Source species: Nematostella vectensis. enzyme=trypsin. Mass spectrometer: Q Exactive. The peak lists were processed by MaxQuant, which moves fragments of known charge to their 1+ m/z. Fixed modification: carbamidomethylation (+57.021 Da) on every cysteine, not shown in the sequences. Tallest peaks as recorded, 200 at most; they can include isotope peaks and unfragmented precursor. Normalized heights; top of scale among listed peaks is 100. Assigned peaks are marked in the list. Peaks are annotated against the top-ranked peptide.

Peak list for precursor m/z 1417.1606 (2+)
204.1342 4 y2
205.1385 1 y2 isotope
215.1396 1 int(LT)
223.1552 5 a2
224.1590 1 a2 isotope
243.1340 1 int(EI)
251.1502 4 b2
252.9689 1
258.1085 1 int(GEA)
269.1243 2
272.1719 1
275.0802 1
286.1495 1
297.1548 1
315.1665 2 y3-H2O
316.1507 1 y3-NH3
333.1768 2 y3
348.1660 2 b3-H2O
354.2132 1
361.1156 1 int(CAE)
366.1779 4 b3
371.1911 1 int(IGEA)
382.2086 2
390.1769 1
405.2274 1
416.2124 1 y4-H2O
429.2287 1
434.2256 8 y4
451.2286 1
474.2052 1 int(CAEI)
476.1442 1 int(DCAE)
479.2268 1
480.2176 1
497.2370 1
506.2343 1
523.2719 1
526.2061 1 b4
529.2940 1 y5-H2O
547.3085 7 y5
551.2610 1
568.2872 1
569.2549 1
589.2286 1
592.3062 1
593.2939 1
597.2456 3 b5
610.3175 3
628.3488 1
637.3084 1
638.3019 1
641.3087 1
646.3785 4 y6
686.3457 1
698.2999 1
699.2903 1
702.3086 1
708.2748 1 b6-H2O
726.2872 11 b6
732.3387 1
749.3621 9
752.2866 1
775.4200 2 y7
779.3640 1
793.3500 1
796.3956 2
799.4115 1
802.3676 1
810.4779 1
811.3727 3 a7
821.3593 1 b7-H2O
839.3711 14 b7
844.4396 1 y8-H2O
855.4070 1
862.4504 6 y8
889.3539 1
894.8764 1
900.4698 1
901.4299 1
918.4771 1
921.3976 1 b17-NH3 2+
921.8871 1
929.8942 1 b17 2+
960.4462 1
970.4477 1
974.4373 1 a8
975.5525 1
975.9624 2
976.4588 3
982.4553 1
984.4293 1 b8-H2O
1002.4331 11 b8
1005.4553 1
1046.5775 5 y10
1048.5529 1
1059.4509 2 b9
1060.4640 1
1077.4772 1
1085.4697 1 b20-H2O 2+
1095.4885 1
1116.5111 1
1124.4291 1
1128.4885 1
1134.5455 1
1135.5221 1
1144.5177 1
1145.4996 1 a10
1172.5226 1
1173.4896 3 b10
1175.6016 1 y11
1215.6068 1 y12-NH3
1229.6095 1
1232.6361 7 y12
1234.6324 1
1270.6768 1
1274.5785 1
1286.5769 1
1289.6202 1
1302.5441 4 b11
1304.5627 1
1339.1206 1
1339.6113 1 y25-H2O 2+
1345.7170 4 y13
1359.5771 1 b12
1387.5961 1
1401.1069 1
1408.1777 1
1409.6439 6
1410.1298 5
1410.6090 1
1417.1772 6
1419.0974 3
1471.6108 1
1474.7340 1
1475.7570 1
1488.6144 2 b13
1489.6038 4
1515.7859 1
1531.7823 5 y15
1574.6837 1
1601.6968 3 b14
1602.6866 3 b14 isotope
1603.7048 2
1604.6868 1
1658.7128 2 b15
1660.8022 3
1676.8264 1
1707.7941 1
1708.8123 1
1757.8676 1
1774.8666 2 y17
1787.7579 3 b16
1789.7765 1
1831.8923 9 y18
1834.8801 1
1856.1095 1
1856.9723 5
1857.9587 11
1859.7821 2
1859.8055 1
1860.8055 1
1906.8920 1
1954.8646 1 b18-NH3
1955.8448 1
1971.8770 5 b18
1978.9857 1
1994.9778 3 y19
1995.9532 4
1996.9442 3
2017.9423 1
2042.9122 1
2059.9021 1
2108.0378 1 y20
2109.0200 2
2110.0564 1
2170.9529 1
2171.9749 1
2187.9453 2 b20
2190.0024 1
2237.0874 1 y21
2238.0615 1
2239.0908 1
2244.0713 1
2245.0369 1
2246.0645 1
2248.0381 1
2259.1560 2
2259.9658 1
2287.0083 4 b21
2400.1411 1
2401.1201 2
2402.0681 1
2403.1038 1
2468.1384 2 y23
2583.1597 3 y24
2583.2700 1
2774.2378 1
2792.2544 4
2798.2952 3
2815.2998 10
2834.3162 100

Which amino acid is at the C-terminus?
K (lysine).

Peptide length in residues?
26 amino acid residues.

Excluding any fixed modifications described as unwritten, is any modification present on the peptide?
None to report.

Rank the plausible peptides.
HIDCAEIYGNEGEIGEALSEVLTEGK
Probability: 99%
Competing matches: none close

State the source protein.
NADP-dependent oxidoreductase domain-containing protein (NEMVEDRAFT_v1g190239, A7SIT3), residues 45 to 70.